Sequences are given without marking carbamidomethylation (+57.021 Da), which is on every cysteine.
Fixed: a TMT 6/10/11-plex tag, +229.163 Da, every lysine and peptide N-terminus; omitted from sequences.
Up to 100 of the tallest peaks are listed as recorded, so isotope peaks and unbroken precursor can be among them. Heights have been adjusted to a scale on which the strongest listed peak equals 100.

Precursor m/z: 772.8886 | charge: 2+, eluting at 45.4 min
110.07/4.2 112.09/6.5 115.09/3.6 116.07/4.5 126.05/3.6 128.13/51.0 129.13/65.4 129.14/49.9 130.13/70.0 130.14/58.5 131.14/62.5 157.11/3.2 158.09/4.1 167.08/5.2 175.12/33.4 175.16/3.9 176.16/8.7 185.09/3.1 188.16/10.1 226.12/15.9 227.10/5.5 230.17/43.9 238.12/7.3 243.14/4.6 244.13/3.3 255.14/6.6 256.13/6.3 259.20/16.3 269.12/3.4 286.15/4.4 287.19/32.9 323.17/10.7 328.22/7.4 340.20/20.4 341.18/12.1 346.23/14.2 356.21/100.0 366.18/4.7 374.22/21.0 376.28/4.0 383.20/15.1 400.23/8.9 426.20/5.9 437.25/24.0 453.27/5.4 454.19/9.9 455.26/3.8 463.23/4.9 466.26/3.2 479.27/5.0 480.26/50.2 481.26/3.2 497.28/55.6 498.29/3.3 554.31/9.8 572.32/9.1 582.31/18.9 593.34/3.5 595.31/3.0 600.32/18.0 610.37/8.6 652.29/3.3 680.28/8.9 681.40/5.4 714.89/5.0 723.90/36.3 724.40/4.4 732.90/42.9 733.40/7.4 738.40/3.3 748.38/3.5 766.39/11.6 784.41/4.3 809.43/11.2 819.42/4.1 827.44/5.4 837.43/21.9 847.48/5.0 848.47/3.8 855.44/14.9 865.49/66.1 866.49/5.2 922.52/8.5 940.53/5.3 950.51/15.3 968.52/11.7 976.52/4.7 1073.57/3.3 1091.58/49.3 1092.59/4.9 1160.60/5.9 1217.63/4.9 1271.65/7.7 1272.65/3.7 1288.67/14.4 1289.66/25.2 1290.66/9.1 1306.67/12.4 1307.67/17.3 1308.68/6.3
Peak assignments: 175.12 -> y1 +R; 400.23 -> y3 +PQ; 497.28 -> y4 +P; 610.37 -> y5 +L; 681.40 -> y6 +A; 865.49 -> y8 +PS; 1091.58 -> y10 +PE; 287.19 -> b1 +G; 454.19 -> b2 +S[Phospho]; 680.28 -> b4 +PE; 157.11 -> y1-H2O; 158.09 -> y1-NH3; 286.15 -> y2-NH3; 383.20 -> y3-NH3; 479.27 -> y4-H2O; 480.26 -> y4-NH3; 593.34 -> y5-NH3; 847.48 -> y8-H2O; 848.47 -> y8-NH3; 976.52 -> y9-H2O; 1073.57 -> y10-H2O; 1160.60 -> y11-H3PO4; 356.21 -> b2-H3PO4; 453.27 -> b3-H3PO4; 582.31 -> b4-H3PO4; 766.39 -> b6-H3PO4; 837.43 -> b7-H3PO4; 950.51 -> b8-H3PO4; 259.20 -> a1; 426.20 -> a2; 652.29 -> a4; 723.90 -> p-H3PO4^2+; 167.08 -> int(PS-H2O); 185.09 -> int(PS); 226.12 -> int(PQ); 227.10 -> int(PE); 238.12 -> int(PSA-H2O); 256.13 -> int(PSA); 323.17 -> int(PPQ); 466.26 -> int(PSALP); 595.31 -> int(PEPSAL); 112.09 -> R-NH3 immonium; 230.17 -> intact tag; 128.13 -> reporter ion; 129.13 -> reporter ion; 129.14 -> reporter ion; 130.13 -> reporter ion; 130.14 -> reporter ion; 131.14 -> reporter ion; 481.26 -> y4-NH3 iso1; 498.29 -> y4 iso1; 724.40 -> p-H3PO4^2+ iso1; 866.49 -> y8 iso1; 1092.59 -> y10 iso1
Assignment: GS[Phospho]PEPSALPPQR
Probability correct: 99%
PTMs: phosphorylation on S2
Calculated monoisotopic mass: 1543.7599 Da
Backbone bonds with an ion: 8 of 11
Source protein: Membrane-associated phosphatidylinositol transfer protein 1 (PITPNM1, O00562)
Position in protein: 620-631
Taxon: Homo sapiens
Precursor neutral mass: 1543.763 Da
Order not fixed by the main ion series: P3-E4, P5-S6, P10-Q11

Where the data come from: Sample organism: Homo sapiens. Four biliary tract cancer cell lines were treated with the LAT1-specific inhibitor JPH203 to examine changes in protein expression and phosphorylation signalling. Treated and control samples of each cell line were labelled with tandem mass tags and analysed as whole proteome and as IMAC-enriched phosphoproteome, each labelled set split into several fractions. Sample conditions: strain: KKU-100; material: biliary tract cancer cells; extract: IMAC phosphopeptide enrichment. Digested with trypsin. Mass spectrometer: Q Exactive.